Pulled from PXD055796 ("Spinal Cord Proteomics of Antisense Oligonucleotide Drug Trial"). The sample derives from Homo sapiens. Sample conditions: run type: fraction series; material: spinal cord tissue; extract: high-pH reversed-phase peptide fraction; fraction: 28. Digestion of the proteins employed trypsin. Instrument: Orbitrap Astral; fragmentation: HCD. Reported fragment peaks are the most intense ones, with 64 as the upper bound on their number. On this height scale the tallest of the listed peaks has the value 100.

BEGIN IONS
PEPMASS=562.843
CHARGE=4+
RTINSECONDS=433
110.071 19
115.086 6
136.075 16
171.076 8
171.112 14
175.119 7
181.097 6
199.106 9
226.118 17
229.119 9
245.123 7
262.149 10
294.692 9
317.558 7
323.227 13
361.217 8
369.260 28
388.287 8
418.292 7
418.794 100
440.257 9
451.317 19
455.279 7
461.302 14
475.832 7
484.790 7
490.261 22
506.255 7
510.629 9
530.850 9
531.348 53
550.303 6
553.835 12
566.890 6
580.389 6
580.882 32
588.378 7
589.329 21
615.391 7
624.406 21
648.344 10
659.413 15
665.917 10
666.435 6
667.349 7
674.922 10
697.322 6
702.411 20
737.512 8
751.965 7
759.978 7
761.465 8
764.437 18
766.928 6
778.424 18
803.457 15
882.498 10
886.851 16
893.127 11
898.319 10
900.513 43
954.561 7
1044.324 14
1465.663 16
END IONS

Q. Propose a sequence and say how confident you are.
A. (tmtpro)-K(tmtpro)VPQVSTPTLVEVSR (confidence 99%)

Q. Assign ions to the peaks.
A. 175.12 is y1, 262.15 is y2, 361.22 is y3, 490.26 is y4, 589.33 is y5, 702.41 is y6, 803.46 is y7, 900.51 is y8, 737.51 is b1, 369.26 is b1 2+, 418.79 is b2 2+, 531.35 is b4 2+, 580.88 is b5 2+, 674.92 is b7 2+, 245.12 is y2-NH3, 882.50 is y8-H2O, 615.39 is b6-H2O 2+, 665.92 is b7-H2O 2+, 171.11 is int TP-CO, 181.10 is int TP-H2O, 199.11 is int TP, 226.12 is int PQ, 229.12 is int VE

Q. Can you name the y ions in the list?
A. y1, y2, y3, y4, y5, y6, y7 and y8.

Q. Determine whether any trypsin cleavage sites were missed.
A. Total missed: 1 (after K1).